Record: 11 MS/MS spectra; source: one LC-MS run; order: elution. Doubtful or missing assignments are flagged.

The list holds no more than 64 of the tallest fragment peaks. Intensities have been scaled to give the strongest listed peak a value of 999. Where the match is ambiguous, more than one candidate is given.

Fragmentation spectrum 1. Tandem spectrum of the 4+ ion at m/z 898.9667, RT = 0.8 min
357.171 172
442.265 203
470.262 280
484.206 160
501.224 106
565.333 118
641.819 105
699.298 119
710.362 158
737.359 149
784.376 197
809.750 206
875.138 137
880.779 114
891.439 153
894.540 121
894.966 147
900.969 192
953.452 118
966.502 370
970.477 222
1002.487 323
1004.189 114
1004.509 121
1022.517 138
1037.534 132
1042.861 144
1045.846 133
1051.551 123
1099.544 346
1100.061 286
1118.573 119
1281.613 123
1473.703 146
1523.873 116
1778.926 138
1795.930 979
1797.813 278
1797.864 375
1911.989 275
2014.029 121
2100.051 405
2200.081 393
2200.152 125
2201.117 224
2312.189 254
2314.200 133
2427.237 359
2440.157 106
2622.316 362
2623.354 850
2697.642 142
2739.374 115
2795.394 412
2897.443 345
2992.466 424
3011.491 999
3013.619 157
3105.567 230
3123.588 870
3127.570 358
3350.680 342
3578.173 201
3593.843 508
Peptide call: IEAGVINTGDPVDIVGMGDEKLTSTITGVEMFRK
Estimated probability: 90%
Runners-up: nothing close
Elemental formula: C155H258N40O53S2
Species: Chryseobacterium nematophagum
Measured neutral mass: 3591.838 Da
Matched peaks: 710.36 is y(5), 1911.99 is y(17), 2100.05 is y(19), 1100.06 is y(20)(2+), 2312.19 is y(21), 2427.24 is y(22), 809.75 is y(22)(3+), 2623.35 is y(24), 2795.39 is y(26), 3123.59 is y(29), 3350.68 is y(32), 470.26 is b(5), 970.48 is b(10), 1281.61 is b(13), 2992.47 is y(28)-18, 3105.57 is y(29)-18, 565.33 is b(6)-18, 953.45 is b(10)-17, 442.27 is a(5)

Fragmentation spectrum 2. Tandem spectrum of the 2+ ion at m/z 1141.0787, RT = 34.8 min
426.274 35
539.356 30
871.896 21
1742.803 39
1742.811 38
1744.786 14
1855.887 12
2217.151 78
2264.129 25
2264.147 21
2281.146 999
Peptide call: NVVLIPQSAHGTNPASAAM(ox)AGMK
Estimated probability: 30%
Runners-up: NVVLIPQSAHGTNPASAAMAGM(ox)K (confidence 30%)
Measured neutral mass: 2280.143 Da
Matched peaks, assuming the first: 1742.80 is y(18), 871.90 is y(18)(2+), 1855.89 is y(19), 426.27 is b(4), 539.36 is b(5), 2281.15 is precursor

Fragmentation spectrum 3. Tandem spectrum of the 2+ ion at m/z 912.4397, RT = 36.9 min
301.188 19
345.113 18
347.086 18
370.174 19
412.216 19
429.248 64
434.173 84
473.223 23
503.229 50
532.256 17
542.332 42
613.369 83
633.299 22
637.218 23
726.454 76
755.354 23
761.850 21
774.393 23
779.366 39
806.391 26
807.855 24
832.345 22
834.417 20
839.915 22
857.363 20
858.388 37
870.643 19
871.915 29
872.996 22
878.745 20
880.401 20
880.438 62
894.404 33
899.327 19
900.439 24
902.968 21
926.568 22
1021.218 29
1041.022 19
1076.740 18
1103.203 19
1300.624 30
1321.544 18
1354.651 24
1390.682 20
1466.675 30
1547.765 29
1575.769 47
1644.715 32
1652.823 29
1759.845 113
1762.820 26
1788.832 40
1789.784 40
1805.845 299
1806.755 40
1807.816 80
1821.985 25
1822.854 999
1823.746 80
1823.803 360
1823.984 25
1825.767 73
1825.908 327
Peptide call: M(ox)TNASDDM(ox)SLLAIQGPK
Estimated probability: 90%
Runners-up: nothing close
Elemental formula: C74H126N20O29S2
Species: Chryseobacterium nematophagum
Measured neutral mass: 1822.865 Da
Matched peaks: 301.19 is y(3), 429.25 is y(4), 542.33 is y(5), 613.37 is y(6), 726.45 is y(7), 926.57 is y(9), 1390.68 is y(13), 1575.77 is y(15), 434.17 is b(4), 412.22 is y(4)-17, 370.17 is b(4)-64, 880.44 is precursor-64(2+)

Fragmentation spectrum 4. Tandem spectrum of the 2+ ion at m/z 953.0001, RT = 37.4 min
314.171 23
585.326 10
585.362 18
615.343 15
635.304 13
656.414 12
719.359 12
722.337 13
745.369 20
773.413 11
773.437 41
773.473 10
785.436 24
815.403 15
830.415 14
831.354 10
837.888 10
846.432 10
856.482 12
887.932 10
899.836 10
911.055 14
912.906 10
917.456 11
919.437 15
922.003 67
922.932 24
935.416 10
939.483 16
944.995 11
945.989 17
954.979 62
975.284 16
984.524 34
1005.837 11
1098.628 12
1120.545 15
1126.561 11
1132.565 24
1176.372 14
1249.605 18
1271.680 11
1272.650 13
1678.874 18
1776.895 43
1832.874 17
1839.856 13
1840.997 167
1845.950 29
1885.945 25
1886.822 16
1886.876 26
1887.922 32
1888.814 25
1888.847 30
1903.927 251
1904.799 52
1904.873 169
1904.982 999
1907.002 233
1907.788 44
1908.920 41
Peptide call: KEITLAEAEM(ox)PGLM(ox)AIR
Estimated probability: 90%
Runners-up: nothing close
Elemental formula: C81H141N21O27S2
Species: Chryseobacterium nematophagum
Measured neutral mass: 1903.986 Da
Matched peaks: 773.44 is y(7), 1120.55 is y(10), 1249.61 is y(11), 1776.90 is y(16), 585.36 is b(5), 785.44 is b(7), 856.48 is b(8), 1132.57 is b(10), 635.30 is b(12)-17(2+), 1904.98 is precursor

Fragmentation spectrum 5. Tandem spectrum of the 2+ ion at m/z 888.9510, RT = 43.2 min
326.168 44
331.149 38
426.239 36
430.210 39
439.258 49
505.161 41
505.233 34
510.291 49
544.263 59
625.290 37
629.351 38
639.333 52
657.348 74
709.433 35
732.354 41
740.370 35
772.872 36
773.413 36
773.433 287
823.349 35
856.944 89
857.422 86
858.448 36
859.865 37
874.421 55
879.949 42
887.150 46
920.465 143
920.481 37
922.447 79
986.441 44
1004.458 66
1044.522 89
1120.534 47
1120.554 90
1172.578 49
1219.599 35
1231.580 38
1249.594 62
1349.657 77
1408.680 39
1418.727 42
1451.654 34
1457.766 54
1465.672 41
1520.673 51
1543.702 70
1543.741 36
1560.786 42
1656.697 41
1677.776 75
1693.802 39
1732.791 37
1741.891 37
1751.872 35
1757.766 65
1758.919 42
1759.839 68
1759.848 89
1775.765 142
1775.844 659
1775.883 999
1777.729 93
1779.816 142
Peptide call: EITLAEAEM(ox)PGLM(ox)AIR
Estimated probability: 90%
Runners-up: nothing close
Elemental formula: C75H129N19O26S2
Species: Chryseobacterium nematophagum
Measured neutral mass: 1775.887 Da
Matched peaks: 773.43 is y(7), 920.47 is y(8), 1120.55 is y(10), 1249.59 is y(11), 625.29 is y(11)(2+), 657.35 is b(6), 857.42 is b(8), 1004.46 is b(9), 709.43 is y(7)-64, 1231.58 is y(11)-18, 326.17 is b(3)-18, 439.26 is b(4)-18, 510.29 is b(5)-18, 639.33 is b(6)-18, 986.44 is b(9)-18, 629.35 is a(6), 856.94 is precursor-64(2+), 879.95 is precursor-18(2+)

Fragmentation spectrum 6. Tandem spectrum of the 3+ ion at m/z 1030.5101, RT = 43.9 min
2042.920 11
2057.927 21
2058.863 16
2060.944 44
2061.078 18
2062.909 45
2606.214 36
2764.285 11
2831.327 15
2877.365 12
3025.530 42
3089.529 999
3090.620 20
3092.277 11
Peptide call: VILSAPSKDDTPMFVM(ox)GVNHTELTDDIK
Estimated probability: 30%
Runners-up: VILSAPSKDDTPM(ox)FVMGVNHTELTDDIK (confidence 30%)
Measured neutral mass: 3088.508 Da
Matched peaks, assuming the first: 2606.21 is y(23), 2764.29 is y(25), 2877.37 is y(26), 3089.53 is precursor

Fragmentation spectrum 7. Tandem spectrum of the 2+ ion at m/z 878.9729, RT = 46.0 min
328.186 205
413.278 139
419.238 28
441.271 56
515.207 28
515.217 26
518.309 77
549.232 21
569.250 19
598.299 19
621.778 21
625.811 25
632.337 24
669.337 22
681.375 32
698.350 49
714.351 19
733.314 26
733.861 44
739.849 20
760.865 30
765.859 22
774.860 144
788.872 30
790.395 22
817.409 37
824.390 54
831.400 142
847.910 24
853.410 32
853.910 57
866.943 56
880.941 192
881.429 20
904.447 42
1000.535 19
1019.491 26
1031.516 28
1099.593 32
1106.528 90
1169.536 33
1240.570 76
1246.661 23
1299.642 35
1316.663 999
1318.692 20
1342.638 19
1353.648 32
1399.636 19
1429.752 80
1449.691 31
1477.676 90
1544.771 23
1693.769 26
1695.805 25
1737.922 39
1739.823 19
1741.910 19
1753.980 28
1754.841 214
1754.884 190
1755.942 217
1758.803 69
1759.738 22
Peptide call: LVDIPISNC(cam)LNSGLNK
Estimated probability: 90%
Runners-up: nothing close
Elemental formula: C75H129N21O25S
Measured neutral mass: 1755.931 Da
Matched peaks: 632.34 is y(6), 1019.49 is y(9), 1106.53 is y(10), 1316.66 is y(12), 1429.75 is y(13), 1544.77 is y(14), 328.19 is b(3), 441.27 is b(4), 1299.64 is y(12)-17, 413.28 is a(4)

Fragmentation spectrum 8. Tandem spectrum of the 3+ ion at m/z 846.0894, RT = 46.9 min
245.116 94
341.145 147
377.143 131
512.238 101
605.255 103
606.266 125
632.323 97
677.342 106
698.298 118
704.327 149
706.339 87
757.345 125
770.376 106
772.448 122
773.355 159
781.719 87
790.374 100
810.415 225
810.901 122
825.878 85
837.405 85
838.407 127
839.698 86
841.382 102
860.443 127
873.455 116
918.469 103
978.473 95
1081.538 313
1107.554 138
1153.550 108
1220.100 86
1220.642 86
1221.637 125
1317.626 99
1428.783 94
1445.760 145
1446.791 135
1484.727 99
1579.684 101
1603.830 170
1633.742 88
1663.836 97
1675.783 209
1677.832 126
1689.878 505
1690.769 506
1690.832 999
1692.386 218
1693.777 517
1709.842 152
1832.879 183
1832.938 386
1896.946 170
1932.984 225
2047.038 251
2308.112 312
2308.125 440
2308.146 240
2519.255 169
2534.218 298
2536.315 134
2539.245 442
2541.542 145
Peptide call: VEFNDVNVDNGILYAVGGDKNGAR
Estimated probability: 90%
Runners-up: nothing close
Elemental formula: C109H170N32O38
Measured neutral mass: 2535.246 Da
Matched peaks: 873.46 is y(9), 1107.55 is y(11), 1220.64 is y(12), 810.42 is y(16)(2+), 1832.94 is y(18), 2047.04 is y(20), 2308.13 is y(22), 605.26 is b(5), 704.33 is b(6), 757.35 is y(8)-17, 1221.64 is y(12) M+1

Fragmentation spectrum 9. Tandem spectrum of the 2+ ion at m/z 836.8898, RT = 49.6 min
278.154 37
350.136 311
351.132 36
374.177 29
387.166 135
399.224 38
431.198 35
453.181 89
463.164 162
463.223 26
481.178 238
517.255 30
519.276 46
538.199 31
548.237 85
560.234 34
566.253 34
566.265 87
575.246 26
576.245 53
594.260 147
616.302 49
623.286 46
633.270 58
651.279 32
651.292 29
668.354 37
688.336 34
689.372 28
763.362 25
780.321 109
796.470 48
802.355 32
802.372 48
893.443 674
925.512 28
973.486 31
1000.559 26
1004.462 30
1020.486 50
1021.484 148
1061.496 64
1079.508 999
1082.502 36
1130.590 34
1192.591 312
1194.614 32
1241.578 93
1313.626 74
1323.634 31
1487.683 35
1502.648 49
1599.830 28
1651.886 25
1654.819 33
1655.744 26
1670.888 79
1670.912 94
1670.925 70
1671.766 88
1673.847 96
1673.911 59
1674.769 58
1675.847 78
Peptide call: EGYMIGEPEFEIMK
Estimated probability: 90%
Runners-up: nothing close
Elemental formula: C75H113N15O24S2
Measured neutral mass: 1671.765 Da
Matched peaks: 278.15 is y(2), 893.44 is y(7), 1079.51 is y(9), 1192.59 is y(10), 1323.63 is y(11), 350.14 is b(3), 481.18 is b(4), 594.26 is b(5), 651.28 is b(6), 780.32 is b(7), 1061.50 is y(9)-18, 763.36 is y(13)-18(2+), 463.16 is b(4)-18, 576.25 is b(5)-18, 633.27 is b(6)-18, 453.18 is a(4), 566.27 is a(5), 623.29 is a(6), 374.18 is internal EIM, 431.20 is internal MIGE, 616.30 is internal PEFEI

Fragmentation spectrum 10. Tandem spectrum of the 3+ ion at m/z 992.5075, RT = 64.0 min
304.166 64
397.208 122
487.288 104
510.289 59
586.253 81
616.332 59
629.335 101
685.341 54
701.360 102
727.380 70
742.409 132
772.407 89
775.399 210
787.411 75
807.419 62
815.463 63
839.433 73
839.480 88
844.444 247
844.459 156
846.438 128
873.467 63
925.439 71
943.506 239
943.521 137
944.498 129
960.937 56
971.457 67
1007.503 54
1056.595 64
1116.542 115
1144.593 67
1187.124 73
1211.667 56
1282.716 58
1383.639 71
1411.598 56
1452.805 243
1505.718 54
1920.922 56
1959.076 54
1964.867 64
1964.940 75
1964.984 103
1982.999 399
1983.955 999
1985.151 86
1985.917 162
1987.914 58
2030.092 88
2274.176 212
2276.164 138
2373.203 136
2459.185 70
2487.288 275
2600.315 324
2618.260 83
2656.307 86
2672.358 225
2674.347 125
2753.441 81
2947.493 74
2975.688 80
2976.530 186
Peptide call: GFVANNVDEAVAAAEKLTTETGAQGWVVK
Estimated probability: 90%
Runners-up: nothing close
Elemental formula: C131H207N35O44
Species: Chryseobacterium nematophagum
Measured neutral mass: 2974.501 Da
Matched peaks: 844.46 is y(8), 1959.08 is y(19), 2030.09 is y(20), 2274.18 is y(22), 2373.20 is y(23), 1187.12 is y(23)(2+), 2487.29 is y(24), 2672.36 is y(26), 304.17 is b(3), 1116.54 is b(11), 2753.44 is y(27)-18, 586.25 is b(6)-17, 685.34 is b(7)-17, 1007.50 is b(20)-17(2+)

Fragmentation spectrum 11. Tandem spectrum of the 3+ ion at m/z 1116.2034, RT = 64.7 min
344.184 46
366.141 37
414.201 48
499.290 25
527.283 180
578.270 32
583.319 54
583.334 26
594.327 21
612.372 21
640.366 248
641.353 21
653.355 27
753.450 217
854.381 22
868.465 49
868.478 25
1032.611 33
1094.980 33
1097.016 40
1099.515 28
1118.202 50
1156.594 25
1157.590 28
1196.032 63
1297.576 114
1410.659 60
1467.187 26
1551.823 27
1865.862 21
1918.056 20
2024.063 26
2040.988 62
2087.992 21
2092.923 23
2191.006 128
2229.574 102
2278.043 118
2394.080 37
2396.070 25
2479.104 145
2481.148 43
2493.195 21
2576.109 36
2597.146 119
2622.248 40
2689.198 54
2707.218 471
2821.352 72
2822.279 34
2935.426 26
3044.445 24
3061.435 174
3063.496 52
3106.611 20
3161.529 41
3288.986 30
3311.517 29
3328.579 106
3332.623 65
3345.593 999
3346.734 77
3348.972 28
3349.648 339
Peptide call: DAVQLLIDSNSPDLEDSFYKELEFGTGGMR
Estimated probability: 90%
Runners-up: nothing close
Elemental formula: C146H224N36O52S
Measured neutral mass: 3345.588 Da
Matched peaks: 578.27 is y(6), 854.38 is y(8), 1865.86 is y(16), 2191.01 is y(19), 2278.04 is y(20), 2479.10 is y(22), 1297.58 is y(23)(2+), 2707.22 is y(24), 1410.66 is y(25)(2+), 1467.19 is y(26)(2+), 3061.44 is y(27), 414.20 is b(4), 527.28 is b(5), 640.37 is b(6), 753.45 is b(7), 868.48 is b(8), 1156.59 is b(11), 2493.20 is b(22), 2622.25 is b(23), 2576.11 is y(23)-18, 2689.20 is y(24)-18, 3044.45 is y(27)-17, 499.29 is a(5), 612.37 is a(6), 1157.59 is b(11) M+1

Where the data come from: The sample material stems from Chryseobacterium nematophagum. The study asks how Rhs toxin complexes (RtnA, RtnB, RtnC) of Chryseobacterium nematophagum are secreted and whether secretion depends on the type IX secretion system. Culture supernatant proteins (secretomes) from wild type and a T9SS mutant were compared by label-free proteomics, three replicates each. Recorded for this sample: material: culture supernatant (secreted proteins); time: overnight culture; extract: TCA precipitation. Digestion enzyme: trypsin. Instrument of acquisition: timsTOF HT.